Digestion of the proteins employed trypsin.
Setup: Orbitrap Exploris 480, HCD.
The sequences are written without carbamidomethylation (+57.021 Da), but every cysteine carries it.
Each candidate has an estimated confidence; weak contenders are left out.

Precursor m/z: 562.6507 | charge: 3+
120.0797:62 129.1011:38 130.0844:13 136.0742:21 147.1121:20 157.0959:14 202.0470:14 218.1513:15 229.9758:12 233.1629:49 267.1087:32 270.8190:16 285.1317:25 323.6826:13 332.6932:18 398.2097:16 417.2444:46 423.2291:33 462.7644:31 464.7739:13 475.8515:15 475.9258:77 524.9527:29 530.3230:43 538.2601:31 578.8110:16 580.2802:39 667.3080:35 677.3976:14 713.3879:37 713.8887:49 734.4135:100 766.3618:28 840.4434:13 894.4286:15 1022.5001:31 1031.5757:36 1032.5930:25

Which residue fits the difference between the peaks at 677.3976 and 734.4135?
Observed difference: 57.0159. Matching residue: glycine (G). Residue mass: 57.0215.

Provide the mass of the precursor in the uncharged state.
Neutral mass: 1684.930 Da; formula: (m/z − 1.00728) × 3.

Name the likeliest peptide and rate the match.
IFHEKPSIGFLAQAK
Confidence: firm
Next best: none

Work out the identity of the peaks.
147.1121 y1 +K
218.1513 y2 +A
417.2444 y4 +AQ
530.3230 y5 +L
677.3976 y6 +F
734.4135 y7 +G
1031.5757 y10 +PSI
713.3879 y13++ +HEK
524.9527 y14+++ +F
398.2097 b3 +IFH
578.8110 b10++
129.1011 y1-H2O
130.0844 y1-NH3
233.1629 a2
120.0797 immonium F
713.8887 y13++ iso1